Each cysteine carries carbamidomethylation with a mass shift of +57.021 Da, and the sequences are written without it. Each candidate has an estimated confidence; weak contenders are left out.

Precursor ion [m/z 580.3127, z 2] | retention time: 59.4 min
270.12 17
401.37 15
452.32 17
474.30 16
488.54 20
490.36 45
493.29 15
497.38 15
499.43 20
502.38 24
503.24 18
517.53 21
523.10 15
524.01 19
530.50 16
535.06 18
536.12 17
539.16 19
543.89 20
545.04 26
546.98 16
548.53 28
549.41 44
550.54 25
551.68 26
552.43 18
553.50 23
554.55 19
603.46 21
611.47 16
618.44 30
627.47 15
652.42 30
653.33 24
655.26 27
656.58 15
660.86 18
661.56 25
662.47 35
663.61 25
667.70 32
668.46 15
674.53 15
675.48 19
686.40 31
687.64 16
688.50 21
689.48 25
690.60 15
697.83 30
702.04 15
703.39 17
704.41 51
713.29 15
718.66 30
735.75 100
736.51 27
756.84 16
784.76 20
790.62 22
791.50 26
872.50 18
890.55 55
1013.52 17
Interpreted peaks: y4 490.36, y5 +L 603.46, y6 +T 704.41, y8 +GE 890.55, y9^2 +L 502.38, b2 +(fo)-QL 270.12, b9 1013.52, b6-H2O 652.42, y8-H2O or a8 872.50
Top hit: (fo)-QLGETLTELK
Probability: 90%
Calculated monoisotopic mass: 1158.6132 Da; Error: -2.0 ppm; Intensity explained: 18%; Bonds covered: 6 of 9; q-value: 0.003; Stretches of unproven order: G3-E4, T7-L9

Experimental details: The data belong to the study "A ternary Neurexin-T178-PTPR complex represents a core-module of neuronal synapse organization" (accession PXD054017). The study covers Mus musculus and Rattus norvegicus. Sample details: material: brain membrane fraction; treatment: affinity purification with anti-RTN4R; method: Orbitrap Elite, CID top10. Protease used: trypsin. MS2 resolution: low (0.5 m/z tolerance).